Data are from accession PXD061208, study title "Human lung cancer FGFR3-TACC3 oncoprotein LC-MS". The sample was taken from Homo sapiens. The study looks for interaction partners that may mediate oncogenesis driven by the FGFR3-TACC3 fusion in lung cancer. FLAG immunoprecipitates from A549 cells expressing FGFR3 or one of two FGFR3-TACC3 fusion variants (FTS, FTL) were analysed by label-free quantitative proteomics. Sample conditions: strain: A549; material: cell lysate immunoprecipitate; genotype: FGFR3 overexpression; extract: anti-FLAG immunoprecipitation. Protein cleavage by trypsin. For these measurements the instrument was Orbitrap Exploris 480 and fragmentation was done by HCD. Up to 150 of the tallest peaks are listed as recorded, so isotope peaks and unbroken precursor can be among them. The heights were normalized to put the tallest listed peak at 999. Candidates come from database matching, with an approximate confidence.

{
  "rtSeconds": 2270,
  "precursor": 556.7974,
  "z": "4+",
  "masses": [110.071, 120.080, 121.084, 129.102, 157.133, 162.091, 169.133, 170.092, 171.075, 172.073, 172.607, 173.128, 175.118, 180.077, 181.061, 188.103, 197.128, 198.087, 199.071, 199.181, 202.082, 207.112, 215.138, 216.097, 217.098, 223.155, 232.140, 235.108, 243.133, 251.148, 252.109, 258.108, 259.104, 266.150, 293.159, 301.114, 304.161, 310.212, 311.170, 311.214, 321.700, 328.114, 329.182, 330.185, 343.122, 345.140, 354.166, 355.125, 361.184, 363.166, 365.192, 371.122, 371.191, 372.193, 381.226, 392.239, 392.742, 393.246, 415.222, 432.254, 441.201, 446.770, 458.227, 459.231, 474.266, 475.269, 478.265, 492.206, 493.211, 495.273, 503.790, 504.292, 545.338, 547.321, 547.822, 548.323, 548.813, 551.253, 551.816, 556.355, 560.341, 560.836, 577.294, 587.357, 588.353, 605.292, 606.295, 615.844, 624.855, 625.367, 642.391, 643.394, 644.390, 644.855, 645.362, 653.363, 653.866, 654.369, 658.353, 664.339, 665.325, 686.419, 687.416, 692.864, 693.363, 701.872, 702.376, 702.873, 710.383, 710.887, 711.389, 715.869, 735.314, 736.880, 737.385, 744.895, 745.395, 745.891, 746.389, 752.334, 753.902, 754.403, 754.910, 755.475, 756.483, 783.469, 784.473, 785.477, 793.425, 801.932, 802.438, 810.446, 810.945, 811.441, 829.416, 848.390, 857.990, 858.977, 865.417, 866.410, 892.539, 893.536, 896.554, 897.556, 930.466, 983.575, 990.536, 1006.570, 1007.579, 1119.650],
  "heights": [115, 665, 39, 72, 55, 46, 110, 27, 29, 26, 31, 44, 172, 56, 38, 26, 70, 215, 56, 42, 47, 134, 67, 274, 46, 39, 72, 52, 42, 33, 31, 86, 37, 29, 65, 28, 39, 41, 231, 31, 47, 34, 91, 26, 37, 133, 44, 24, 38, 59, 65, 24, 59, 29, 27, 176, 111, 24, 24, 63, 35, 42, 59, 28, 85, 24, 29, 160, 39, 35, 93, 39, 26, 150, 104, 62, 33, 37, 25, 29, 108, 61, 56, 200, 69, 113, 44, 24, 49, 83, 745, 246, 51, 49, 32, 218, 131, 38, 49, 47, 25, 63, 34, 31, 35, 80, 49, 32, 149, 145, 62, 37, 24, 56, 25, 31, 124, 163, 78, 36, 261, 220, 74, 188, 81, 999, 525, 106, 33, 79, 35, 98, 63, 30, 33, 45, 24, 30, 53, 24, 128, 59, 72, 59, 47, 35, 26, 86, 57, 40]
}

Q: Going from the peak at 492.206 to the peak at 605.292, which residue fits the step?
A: Spacing 113.086 -> leucine or isoleucine (L/I), residue mass 113.084.

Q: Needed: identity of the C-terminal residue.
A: The residue is arginine (R).

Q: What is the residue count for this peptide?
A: Peptide length = 19 residues.

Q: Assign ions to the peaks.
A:
175.118 → y_1+ +R
304.161 → y_2+ +E
432.254 → y_3+ +K
545.338 → y_4+ +L
642.391 → y_5+ +P
321.700 → y_5++
755.475 → y_6+ +L
892.539 → y_7+ +H
446.770 → y_7++
1006.570 → y_8+ +N
503.790 → y_8++
1119.650 → y_9+ +L
560.341 → y_9++
624.855 → y_10++ +E
653.363 → y_11++ +G
710.383 → y_12++ +N
753.902 → y_13++ +S
810.446 → y_14++ +L
235.108 → b_2+ +FS
363.166 → b_3+ +Q
492.206 → b_4+ +E
605.292 → b_5+ +L
415.222 → y_3-NH3+
625.367 → y_5-NH3+
495.273 → y_8-NH3++
551.816 → y_9-NH3++
615.844 → y_10-H2O++
644.855 → y_11-NH3++
701.872 → y_12-NH3++
744.895 → y_13-H2O++
745.395 → y_13-NH3++
801.932 → y_14-NH3++
857.990 → y_15-H2O++
207.112 → a_2+
577.294 → a_5+
172.073 → int. NG
202.082 → int. SN
215.138 → int. EL-CO
223.155 → int. HL-CO
243.133 → int. EL
251.148 → int. HL
252.109 → int. NH
258.108 → int. QE
259.104 → int. SNG
301.114 → int. NGE
345.140 → int. SQE
365.192 → int. LNH
371.191 → int. QEL
458.227 → int. SQEL
110.071 → H immonium
120.080 → F immonium
121.084 → F immonium isotope
372.193 → int. QEL isotope
459.231 → int. SQEL isotope
493.211 → b_4+ isotope
504.292 → y_8++ isotope
606.295 → b_5+ isotope
643.394 → y_5+ isotope
645.362 → y_11-NH3++ isotope
653.866 → y_11++ isotope
654.369 → y_11++ 2nd isotope
702.376 → y_12-NH3++ isotope
702.873 → y_12-NH3++ 2nd isotope
710.887 → y_12++ isotope
711.389 → y_12++ 2nd isotope
745.891 → y_13-NH3++ isotope
746.389 → y_13-NH3++ 2nd isotope
754.403 → y_13++ isotope
754.910 → y_13++ 2nd isotope
756.483 → y_6+ isotope
802.438 → y_14-NH3++ isotope
810.945 → y_14++ isotope
811.441 → y_14++ 2nd isotope
893.536 → y_7+ isotope
1007.579 → y_8+ isotope

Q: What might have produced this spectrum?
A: FSQELLSNGELNHLPLKER
Conf.: very strong
Other candidates: none close
Apparently also in the isolation window: QSIPVLLEGR, 2+, precursor 556.33. Ions: b_2+ 216.097, y_2+ 232.140, b_3+ 329.182, y_3+ 361.184, y_4+ 474.266, y_6+ 686.419, y_7+ 783.469, y_8+ 896.554